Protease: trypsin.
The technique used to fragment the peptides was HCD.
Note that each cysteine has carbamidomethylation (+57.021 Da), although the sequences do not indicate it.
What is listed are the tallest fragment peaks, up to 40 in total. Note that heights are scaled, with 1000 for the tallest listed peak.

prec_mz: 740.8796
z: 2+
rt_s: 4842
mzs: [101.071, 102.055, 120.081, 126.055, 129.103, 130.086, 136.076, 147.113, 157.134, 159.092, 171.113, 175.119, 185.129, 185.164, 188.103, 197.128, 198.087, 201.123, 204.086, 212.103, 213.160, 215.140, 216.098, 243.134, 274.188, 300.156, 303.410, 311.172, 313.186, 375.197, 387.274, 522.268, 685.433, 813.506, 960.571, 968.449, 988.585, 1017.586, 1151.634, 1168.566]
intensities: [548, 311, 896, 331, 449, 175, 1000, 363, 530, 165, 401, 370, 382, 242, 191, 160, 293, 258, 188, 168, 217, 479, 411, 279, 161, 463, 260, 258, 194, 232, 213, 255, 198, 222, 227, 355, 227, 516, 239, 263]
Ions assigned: y(1) = 147.11; y(3) = 375.20; y(4) = 522.27; y(8) = 968.45; y(10) = 1168.57; b(2) = 185.13; b(3) = 313.19; y(1)-H2O = 129.10; y(1)-NH3 = 130.09; a(2) = 157.13; immonium Q = 101.07; immonium F = 120.08
First choice: ALQSLSDMLFNNK
ID confidence: very strong
Modifications: none; Formula: C64H105N17O21S; Calculated mass: 1479.7392 Da; Matched intensity: 35%; Cleavages seen: 6 of 12; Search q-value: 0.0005; Neutral mass: 1479.745 Da; Specificity: one end was not made by the enzyme; Stretches of unproven order: A1-L2, S4-L5, S6-L9